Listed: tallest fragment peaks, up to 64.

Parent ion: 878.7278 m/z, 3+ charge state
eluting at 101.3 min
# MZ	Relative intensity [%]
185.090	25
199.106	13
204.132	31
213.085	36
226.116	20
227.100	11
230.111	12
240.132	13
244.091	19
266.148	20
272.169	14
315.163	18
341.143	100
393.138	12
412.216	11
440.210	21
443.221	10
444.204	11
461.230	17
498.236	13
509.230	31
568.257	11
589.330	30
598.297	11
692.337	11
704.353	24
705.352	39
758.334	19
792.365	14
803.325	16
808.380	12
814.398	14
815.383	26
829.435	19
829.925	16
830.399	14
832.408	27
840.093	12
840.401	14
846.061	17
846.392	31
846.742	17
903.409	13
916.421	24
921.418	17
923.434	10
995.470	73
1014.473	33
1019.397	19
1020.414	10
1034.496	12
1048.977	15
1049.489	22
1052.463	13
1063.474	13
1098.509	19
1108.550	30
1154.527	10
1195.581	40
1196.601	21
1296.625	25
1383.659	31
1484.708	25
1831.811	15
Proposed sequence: PDQVS(ph)PVSEMTSTSLYQDKQEGK - almost certain, 99%
Chemical formula: C107H173N28O45PS; Explained intensity: 73%; Bond coverage: 17 of 22; Residues whose order the peaks leave open: P1-D2, P6-V7, S8-E9, Q20-E21, G22-K23
Ions assigned:
- y2, 204.132
- y4, 461.230
- y5, 589.330
- y6, 704.353
- y7, 832.408
- y8, 995.470
- y8^2+, 498.236
- y9, 1108.550
- y10, 1195.581
- y10^2+, 598.297
- y11, 1296.625
- y12, 1383.659
- y12^2+, 692.337
- y13, 1484.708
- y14^2+, 808.380
- y16, 1831.811
- y16^2+, 916.421
- y18^2+, 1014.473
- b2, 213.085
- b3, 341.143
- b4, 440.210
- b7, 803.325
- b9, 1019.397
- y3-H2O, 315.163
- y4-H2O, 443.221
- y4-NH3, 444.204
- y7-H2O, 814.398
- y7-NH3, 815.383
- y19-H3PO4^2+, 1048.977
- y20-H3PO4^2+, 1098.509
- b5-H3PO4, 509.230
- b7-H3PO4, 705.352
- b9-H3PO4, 921.418
- b10-H3PO4, 1052.463
- a2, 185.090
- a4, 412.216
- precursor-H3PO4^3+, 846.061
- int. DQ, 244.091
- precursor-H3PO4^3+ isotope, 846.392

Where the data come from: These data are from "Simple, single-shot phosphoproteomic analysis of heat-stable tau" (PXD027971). Organisms in this study: Macaca mulatta and Rattus norvegicus. Experimental condition: material: dorsolateral prefrontal cortex; time: 25.3 years of age; age group: aged; extract: heat-stable fraction, TiO2 phosphopeptide enrichment. Proteins were cut into peptides with trypsin. The data come from Q Exactive.